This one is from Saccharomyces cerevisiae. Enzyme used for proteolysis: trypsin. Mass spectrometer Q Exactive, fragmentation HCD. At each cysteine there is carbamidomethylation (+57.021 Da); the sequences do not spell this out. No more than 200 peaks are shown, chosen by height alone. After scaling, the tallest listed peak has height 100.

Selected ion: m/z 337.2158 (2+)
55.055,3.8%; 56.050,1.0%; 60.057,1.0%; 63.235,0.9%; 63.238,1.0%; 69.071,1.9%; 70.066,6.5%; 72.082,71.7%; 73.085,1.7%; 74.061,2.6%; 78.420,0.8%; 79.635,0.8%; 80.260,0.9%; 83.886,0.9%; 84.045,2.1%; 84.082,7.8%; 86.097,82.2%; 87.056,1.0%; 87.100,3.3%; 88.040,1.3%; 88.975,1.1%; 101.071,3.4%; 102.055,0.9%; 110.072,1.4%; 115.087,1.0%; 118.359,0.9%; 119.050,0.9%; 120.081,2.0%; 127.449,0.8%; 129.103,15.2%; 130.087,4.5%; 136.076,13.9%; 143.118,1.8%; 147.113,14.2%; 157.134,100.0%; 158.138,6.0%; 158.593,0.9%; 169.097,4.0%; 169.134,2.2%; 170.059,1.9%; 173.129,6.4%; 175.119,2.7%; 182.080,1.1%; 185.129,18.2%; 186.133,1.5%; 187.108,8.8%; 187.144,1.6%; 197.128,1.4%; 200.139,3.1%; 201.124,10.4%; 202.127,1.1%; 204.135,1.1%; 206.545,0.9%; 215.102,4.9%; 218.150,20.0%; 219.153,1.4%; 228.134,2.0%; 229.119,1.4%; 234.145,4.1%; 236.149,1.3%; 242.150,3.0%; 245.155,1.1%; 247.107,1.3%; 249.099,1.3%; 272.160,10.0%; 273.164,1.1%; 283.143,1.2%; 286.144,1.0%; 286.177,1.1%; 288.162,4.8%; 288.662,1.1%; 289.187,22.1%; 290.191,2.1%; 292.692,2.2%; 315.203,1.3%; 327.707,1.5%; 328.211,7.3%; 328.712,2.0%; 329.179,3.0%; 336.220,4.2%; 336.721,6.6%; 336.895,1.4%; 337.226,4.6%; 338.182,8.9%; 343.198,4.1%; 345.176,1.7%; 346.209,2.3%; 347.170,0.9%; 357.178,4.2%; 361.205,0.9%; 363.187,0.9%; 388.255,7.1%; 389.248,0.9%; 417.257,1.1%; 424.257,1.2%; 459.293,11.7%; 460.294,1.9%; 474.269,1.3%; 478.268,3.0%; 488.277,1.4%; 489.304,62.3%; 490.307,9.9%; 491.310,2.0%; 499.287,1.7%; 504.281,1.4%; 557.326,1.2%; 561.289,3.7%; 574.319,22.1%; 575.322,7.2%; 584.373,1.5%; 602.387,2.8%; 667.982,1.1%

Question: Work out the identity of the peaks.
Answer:
y1: 147.113
y2: 218.150
y3: 289.187
y4: 388.255
y5: 489.304
y5^2+: 245.155
y6: 602.387
b2: 185.129
b3: 286.177
y1-H2O: 129.103
y1-NH3: 130.087
y2-H2O: 200.139
y2-NH3: 201.124
y3-NH3: 272.160
y5-H2O^2+: 236.149
y6-H2O: 584.373
y6-H2O^2+: 292.692
a2: 157.134
precursor-H2O^2+: 328.211
int VAA: 242.150
int TVAA: 343.198
Imm-V: 72.082
Imm-T: 74.061
Imm-K-NH3: 84.082
Imm-L/I: 86.097
Imm-V 13C: 73.085
Imm-L/I 13C: 87.100
a2 13C: 158.138
b2 13C: 186.133
y2-NH3 13C: 202.127
y2 13C: 219.153
y3-NH3 13C: 273.164
y3 13C: 290.191
precursor-H2O^2+ 13C: 328.712
y5 13C: 490.307
y5 13C2: 491.310

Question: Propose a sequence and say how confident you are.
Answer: AITVAAK
ID confidence: 99%

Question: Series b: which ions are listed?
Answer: b2 and b3.